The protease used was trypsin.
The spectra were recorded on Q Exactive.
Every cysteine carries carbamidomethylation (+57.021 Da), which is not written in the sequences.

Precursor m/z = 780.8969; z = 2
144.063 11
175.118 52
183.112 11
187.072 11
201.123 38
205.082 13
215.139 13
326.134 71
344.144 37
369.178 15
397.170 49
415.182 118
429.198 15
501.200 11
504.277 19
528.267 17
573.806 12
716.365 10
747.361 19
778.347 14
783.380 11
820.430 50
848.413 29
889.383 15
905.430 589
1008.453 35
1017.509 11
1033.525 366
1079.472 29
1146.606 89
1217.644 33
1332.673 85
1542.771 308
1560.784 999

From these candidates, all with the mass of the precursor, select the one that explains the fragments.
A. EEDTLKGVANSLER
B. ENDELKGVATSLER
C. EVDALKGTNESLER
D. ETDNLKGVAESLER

Option: C; peptide: EVDALKGTNESLER. b and y ions matched to peaks: 3 for A, 3 for B, 14 for C and 3 for D.

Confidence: 0.99
Annotated peaks: 175.118 is y1; 187.072 is int DA; 201.123 is a2; 326.134 is b3-18; 344.144 is b3; 397.170 is b4-18; 415.182 is b4; 504.277 is y4; 528.267 is b5; 573.806 is y10^2; 716.365 is y13^2; 747.361 is y6; 848.413 is y7; 905.430 is y8; 1033.525 is y9; 1146.606 is y10; 1217.644 is y11; 1332.673 is y12; 1560.784 is precursor